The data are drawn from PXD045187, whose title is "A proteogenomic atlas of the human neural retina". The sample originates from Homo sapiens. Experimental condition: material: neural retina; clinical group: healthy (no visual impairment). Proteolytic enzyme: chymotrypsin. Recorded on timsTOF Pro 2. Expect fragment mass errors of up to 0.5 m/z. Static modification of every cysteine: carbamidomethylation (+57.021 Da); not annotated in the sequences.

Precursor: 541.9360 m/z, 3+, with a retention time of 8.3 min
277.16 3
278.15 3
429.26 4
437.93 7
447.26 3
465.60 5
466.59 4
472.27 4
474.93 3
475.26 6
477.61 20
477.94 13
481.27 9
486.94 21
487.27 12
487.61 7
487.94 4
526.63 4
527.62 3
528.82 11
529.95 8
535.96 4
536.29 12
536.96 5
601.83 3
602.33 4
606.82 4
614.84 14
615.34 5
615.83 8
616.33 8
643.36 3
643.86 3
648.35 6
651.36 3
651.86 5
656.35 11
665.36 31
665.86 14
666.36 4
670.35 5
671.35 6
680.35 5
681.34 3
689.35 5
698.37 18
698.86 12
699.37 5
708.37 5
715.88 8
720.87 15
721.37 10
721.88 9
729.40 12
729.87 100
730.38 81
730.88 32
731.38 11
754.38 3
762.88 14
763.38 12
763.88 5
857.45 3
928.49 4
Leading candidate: VESREKQAKGDTEF
Confidence in the match: near certain
Mods: none; Calculated monoisotopic mass: 1622.7900 Da; Bonds covered: 10 of 13; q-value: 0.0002; Protein's organism: Homo sapiens; Observed mass: 1622.786 Da
Assigned peaks:
277.16 3 y2-H2O
278.15 3 ?
429.26 4 b7^2
437.93 7 ?
447.26 3 ?
465.60 5 ?
466.59 4 ?
472.27 4 b4
474.93 3 ?
475.26 6 ?
477.61 20 ?
477.94 13 ?
481.27 9 ?
486.94 21 b13^3
487.27 12 ?
487.61 7 ?
487.94 4 ?
526.63 4 ?
527.62 3 ?
528.82 11 b9^2
529.95 8 ?
535.96 4 ?
536.29 12 prec-H2O^3
536.96 5 ?
601.83 3 ?
602.33 4 ?
606.82 4 ?
614.84 14 b11^2
615.34 5 ?
615.83 8 ?
616.33 8 ?
643.36 3 ?
643.86 3 ?
648.35 6 ?
651.36 3 ?
651.86 5 ?
656.35 11 b12-H2O^2
665.36 31 b12^2
665.86 14 ?
666.36 4 ?
670.35 5 ?
671.35 6 ?
680.35 5 ?
681.34 3 ?
689.35 5 ?
698.37 18 y12^2
698.86 12 ?
699.37 5 ?
708.37 5 ?
715.88 8 ?
720.87 15 b13-H2O^2
721.37 10 ?
721.88 9 ?
729.40 12 b6
729.87 100 b13^2
730.38 81 ?
730.88 32 ?
731.38 11 ?
754.38 3 ?
762.88 14 y13^2
763.38 12 ?
763.88 5 ?
857.45 3 b7
928.49 4 b8